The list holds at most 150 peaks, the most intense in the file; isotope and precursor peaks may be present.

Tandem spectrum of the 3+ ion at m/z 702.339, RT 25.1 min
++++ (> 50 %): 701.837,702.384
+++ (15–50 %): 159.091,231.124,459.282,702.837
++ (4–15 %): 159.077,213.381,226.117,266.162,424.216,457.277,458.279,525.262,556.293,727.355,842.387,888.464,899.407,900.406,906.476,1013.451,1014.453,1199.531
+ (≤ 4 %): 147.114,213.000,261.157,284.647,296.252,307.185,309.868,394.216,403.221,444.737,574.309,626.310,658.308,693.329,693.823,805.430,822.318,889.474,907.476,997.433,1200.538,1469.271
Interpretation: KHPQVNTTWNGDTTTYNK, probability 0.99
Modifications: none; Molecular formula: C91H137N27O31; Matched intensity: 31%; Cleavages seen: 12 of 17; Precursor neutral mass: 2103.995 Da; Residues whose order the peaks leave open: K1-H2, P3-T7
Fragment ions: 159.091 is imm W, 1013.451 is y9, 899.407 is y8, 727.355 is y6, 424.216 is y3, 266.162 is b2, 1199.531 is y10, 226.117 is int. PQ, 906.476 is b8, 842.387 is y7, 1014.453 is y9 M+1, 525.262 is y4, 888.464 is b8-H2O, 900.406 is y8 M+1, 805.430 is b7, 261.157 is y2, 1200.538 is y10 M+1, 626.310 is y5, 907.476 is b8 M+1, 147.114 is y1, 403.221 is b7 2+, 889.474 is b8-H2O M+1, 444.737 is b8-H2O 2+, 394.216 is b7-H2O 2+

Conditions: The sample originates from Maribacter sp. MAR_2009_72. Conditions of this sample: strain: MAR_2009_72 (DSM 29384); material: cells; medium: HaHa_100V with 0.3 g/L casamino acids; treatment: galactose; dose: 2 g/L; time: harvest at OD600 0.25. Cleavage enzyme: trypsin. Note that the data were acquired on Q Exactive HF with HCD fragmentation.